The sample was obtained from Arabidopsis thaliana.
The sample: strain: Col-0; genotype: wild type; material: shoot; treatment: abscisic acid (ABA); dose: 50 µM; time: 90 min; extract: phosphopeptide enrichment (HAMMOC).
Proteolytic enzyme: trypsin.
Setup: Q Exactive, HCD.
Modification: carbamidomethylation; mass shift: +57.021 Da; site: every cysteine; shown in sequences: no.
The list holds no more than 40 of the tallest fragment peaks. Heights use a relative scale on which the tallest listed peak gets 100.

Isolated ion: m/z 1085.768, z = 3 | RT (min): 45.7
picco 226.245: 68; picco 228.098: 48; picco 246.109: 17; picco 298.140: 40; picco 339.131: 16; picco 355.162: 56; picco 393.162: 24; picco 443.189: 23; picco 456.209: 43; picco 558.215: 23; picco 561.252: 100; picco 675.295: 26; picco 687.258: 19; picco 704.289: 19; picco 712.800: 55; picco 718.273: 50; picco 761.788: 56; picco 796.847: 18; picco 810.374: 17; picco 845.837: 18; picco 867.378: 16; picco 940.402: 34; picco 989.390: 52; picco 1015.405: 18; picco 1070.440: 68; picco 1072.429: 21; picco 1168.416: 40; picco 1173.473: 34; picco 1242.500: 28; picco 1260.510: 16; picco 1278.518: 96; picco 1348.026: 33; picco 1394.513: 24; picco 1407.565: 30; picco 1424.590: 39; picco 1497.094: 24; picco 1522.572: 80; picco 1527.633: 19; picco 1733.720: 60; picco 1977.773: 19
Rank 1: GGEQADEGKS[Phospho]EPEQPASAEPM[Oxidation]ETENPAEGST (probable)
Chemical formula: C126H196N35O62PS | Theoretical neutral mass: 3254.2718 Da | Intensity explained: 78% | Bonds covered: 12 of 30 | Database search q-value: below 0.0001 | Observed mass: 3254.282 Da
Fragment assignments:
246.109,y3-H2O
298.140,internal AEP
355.162,internal PEQ
393.162,y4
443.189,b5
456.209,internal PASAE
558.215,b6
561.252,y6
675.295,y7
687.258,b7
712.800,b14-H3PO4++
718.273,internal PM[Oxidation]ETEN
761.788,b14++
796.847,b16-H3PO4++
845.837,b16++
940.402,b19-H3PO4++
989.390,b19++
1070.440,b11-H3PO4
1168.416,b11
1260.510,y12-H2O
1278.518,y12
1348.026,b25++
1394.513,b13
1407.565,y13
1424.590,b14-H3PO4
1522.572,b14
1733.720,y17
1977.773,b19